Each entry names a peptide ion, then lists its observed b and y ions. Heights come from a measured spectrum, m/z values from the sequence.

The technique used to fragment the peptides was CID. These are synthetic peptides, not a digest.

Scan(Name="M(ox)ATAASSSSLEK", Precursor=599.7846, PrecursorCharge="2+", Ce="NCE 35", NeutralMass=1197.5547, m_z=[219.080, 276.155, 320.127, 389.239, 391.165, 462.202, 476.271, 549.234, 563.304, 650.336, 737.368, 808.405, 879.442, 980.490, 1051.527, 1052.456], relInt=[5625, 312, 2188, 312, 1250, 2500, 938, 938, 1562, 2812, 9062, 9062, 10000, 6562, 312, 938], ann=["b2", "y2", "b3", "y3", "b4", "b5", "y4", "b6", "y5", "y6", "y7", "y8", "y9", "y10", "y11", "b11"])

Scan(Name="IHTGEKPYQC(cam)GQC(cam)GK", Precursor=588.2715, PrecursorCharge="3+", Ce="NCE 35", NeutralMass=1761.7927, m_z=[251.150, 352.198, 549.245, 613.276, 706.308, 709.276, 756.832, 808.851, 1097.450], relInt=[1898, 253, 506, 380, 2913, 253, 10000, 253, 253], ann=["b2", "b3", "y5", "y10^2+", "y12^2+", "y6", "y13^2+", "b14^2+", "y9"])

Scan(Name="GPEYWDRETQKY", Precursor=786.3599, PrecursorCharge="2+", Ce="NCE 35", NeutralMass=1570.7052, m_z=[284.124, 310.176, 438.235, 447.187, 452.701, 470.230, 539.282, 563.270, 567.746, 631.775, 633.267, 644.801, 668.325, 695.823, 709.323, 748.294, 757.849, 824.426, 904.395, 939.453, 1033.437, 1125.532, 1134.485, 1262.544, 1288.596, 1417.638], relInt=[900, 1400, 300, 500, 200, 100, 700, 300, 400, 1400, 1100, 3101, 300, 4399, 1300, 2600, 3799, 5098, 1200, 2000, 3201, 2200, 3701, 10000, 1000, 300], ann=["b3", "y2", "y3", "b4", "b7^2+", "y7^2+", "y4", "y8^2+", "b9^2+", "b10^2+", "b5", "y9^2+", "y5", "b11^2+", "y10^2+", "b6", "y11^2+", "y6", "b7", "y7", "b8", "y8", "b9", "b10", "y9", "y10"])

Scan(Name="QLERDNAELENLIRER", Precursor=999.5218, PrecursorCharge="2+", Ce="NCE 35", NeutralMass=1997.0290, m_z=[371.193, 460.263, 478.725, 527.294, 535.267, 573.347, 586.325, 642.321, 656.810, 686.431, 713.352, 736.379, 756.363, 769.894, 800.474, 814.429, 827.401, 847.945, 878.950, 912.466, 929.516, 935.492, 956.443, 1069.527, 1171.643, 1198.570, 1312.613, 1538.781, 1756.894, 1823.925, 1869.978], relInt=[400, 200, 100, 300, 200, 4399, 500, 200, 2700, 10000, 100, 2000, 300, 1100, 1100, 200, 600, 300, 4700, 300, 700, 5801, 400, 200, 100, 200, 5498, 1000, 100, 200, 100], ann=["b3", "y3", "b8^2+", "b4", "b9^2+", "y4", "y9^2+", "b5", "b11^2+", "y5", "b12^2+", "y12^2+", "b6", "b13^2+", "y6", "y13^2+", "b7", "b14^2+", "y14^2+", "b15^2+", "y7", "y15^2+", "b8", "b9", "y9", "b10", "b11", "b13", "y14", "b15", "y15"])

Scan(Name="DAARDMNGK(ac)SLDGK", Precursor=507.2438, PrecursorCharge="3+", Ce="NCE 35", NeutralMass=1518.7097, m_z=[187.071, 204.134, 258.108, 260.142, 319.161, 330.642, 345.195, 373.706, 387.664, 414.210, 416.174, 430.727, 432.245, 496.247, 501.227, 519.277, 529.237, 544.743, 553.761, 601.285, 631.812, 658.799, 660.277, 667.330, 687.309, 689.383, 702.849, 746.404, 774.320, 831.341, 860.447, 1001.447], relInt=[1100, 1600, 200, 200, 1200, 200, 400, 1801, 1000, 500, 500, 600, 1400, 400, 10000, 5601, 300, 600, 100, 200, 1100, 6201, 1100, 4600, 200, 700, 100, 1000, 800, 800, 300, 200], ann=["b2", "y2", "b3", "y5^2+", "y3", "b6^2+", "y6^2+", "y7^2+", "b7^2+", "b4", "b8^2+", "y8^2+", "y4", "y9^2+", "b9^2+", "y5", "b5", "b10^2+", "y10^2+", "b11^2+", "y11^2+", "b12^2+", "b6", "y12^2+", "b13^2+", "y6", "y13^2+", "y7", "b7", "b8", "y8", "b9"])

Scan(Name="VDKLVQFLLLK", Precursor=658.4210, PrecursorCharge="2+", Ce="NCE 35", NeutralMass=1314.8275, m_z=[260.197, 343.198, 373.281, 456.282, 472.284, 486.365, 487.326, 528.826, 551.373, 555.350, 585.368, 608.887, 633.433, 683.409, 761.492, 830.477, 860.560, 943.561, 973.644, 1056.645, 1101.739, 1169.729, 1216.766], relInt=[700, 800, 1200, 3701, 100, 900, 300, 200, 9502, 2100, 100, 3000, 1899, 600, 5000, 500, 10000, 1300, 6401, 1700, 500, 1600, 100], ann=["y2", "b3", "y3", "b4", "b8^2+", "y4", "y8^2+", "b9^2+", "y9^2+", "b5", "b10^2+", "y10^2+", "y5", "b6", "y6", "b7", "y7", "b8", "y8", "b9", "y9", "b10", "y10"])

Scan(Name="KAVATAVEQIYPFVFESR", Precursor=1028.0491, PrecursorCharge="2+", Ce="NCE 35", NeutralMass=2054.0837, m_z=[299.208, 370.245, 391.194, 471.293, 506.295, 538.262, 542.330, 579.303, 587.827, 636.353, 637.330, 641.398, 643.332, 707.854, 709.888, 757.388, 759.422, 770.441, 784.399, 792.906, 832.956, 843.430, 878.949, 881.452, 897.477, 898.499, 928.483, 940.993, 964.002, 1011.583, 1044.515, 1157.599, 1174.647, 1271.699, 1285.658, 1414.700, 1418.768, 1513.769, 1517.836, 1584.806, 1664.905, 1685.853, 1756.891, 1793.947, 1855.959, 1880.979, 1926.996], relInt=[103, 515, 412, 515, 309, 1855, 825, 412, 309, 206, 721, 2062, 206, 309, 309, 412, 1340, 2062, 928, 515, 412, 619, 721, 10000, 721, 2166, 619, 1031, 2991, 7012, 9897, 3401, 5771, 619, 3401, 5156, 721, 2268, 1340, 1237, 515, 1134, 515, 515, 103, 412, 103], ann=["b3", "b4", "y3", "b5", "b10^2+", "y4", "b6", "y9^2+", "b11^2+", "b12^2+", "y5", "b7", "y10^2+", "y11^2+", "b13^2+", "y12^2+", "b14^2+", "b8", "y6", "y13^2+", "b15^2+", "y14^2+", "y15^2+", "y7", "b16^2+", "b9", "y16^2+", "b17^2+", "y17^2+", "b10", "y8", "y9", "b11", "b12", "y10", "y11", "b13", "y12", "b14", "y13", "b15", "y14", "y15", "b16", "y16", "b17", "y17"])

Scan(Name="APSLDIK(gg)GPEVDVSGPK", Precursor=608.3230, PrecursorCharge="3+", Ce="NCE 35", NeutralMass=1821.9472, m_z=[244.166, 256.129, 301.187, 351.195, 369.213, 388.219, 420.235, 464.243, 484.240, 487.287, 492.753, 497.272, 561.793, 597.324, 602.314, 613.822, 668.841, 670.364, 701.383, 718.375, 727.878, 761.891, 784.420, 790.402, 827.936, 830.425, 839.462, 876.462, 896.484, 927.478, 984.500, 1226.638], relInt=[189, 566, 944, 566, 755, 944, 378, 10000, 3210, 1887, 8493, 189, 1132, 3963, 3585, 1321, 944, 5286, 6419, 189, 8304, 378, 3399, 944, 9438, 1887, 4341, 1132, 3021, 3399, 6230, 378], ann=["y2", "b3", "y3", "y7^2+", "b4", "y4", "b7^2+", "y9^2+", "b5", "y5", "y10^2+", "b9^2+", "b10^2+", "b6", "y6", "y11^2+", "b12^2+", "y12^2+", "y7", "b13^2+", "y13^2+", "b14^2+", "y14^2+", "b15^2+", "y15^2+", "y8", "b7", "y16^2+", "b8", "y9", "y10", "y11"])

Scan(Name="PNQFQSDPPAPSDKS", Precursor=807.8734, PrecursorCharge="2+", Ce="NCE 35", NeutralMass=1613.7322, m_z=[340.162, 349.172, 436.204, 487.230, 533.257, 564.762, 604.294, 615.289, 701.346, 702.321, 755.352, 759.347, 798.399, 817.348, 913.426, 914.400, 1000.458, 1011.453, 1082.490, 1128.517, 1266.575, 1275.585, 1381.602, 1403.644], relInt=[1100, 100, 100, 900, 3601, 100, 400, 1200, 700, 900, 1600, 200, 10000, 6802, 600, 400, 1100, 200, 4900, 600, 100, 800, 500, 200], ann=["b3", "y3", "y4", "b4", "y5", "y11^2+", "y6", "b5", "y7", "b6", "b14^2+", "y14^2+", "y8", "b7", "y9", "b8", "y10", "b9", "b10", "y11", "b12", "y12", "b13", "y13"])

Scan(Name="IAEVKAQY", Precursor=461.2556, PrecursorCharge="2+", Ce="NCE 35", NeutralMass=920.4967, m_z=[182.081, 185.128, 310.140, 314.171, 369.195, 370.719, 381.177, 404.714, 413.239, 509.272, 541.334, 608.340, 612.372, 737.383, 740.430, 808.420], relInt=[2200, 3799, 100, 1200, 500, 700, 300, 300, 800, 1500, 200, 2700, 300, 10000, 3201, 2000], ann=["y1", "b2", "y2", "b3", "y6^2+", "b7^2+", "y3", "y7^2+", "b4", "y4", "b5", "y5", "b6", "y6", "b7", "y7"])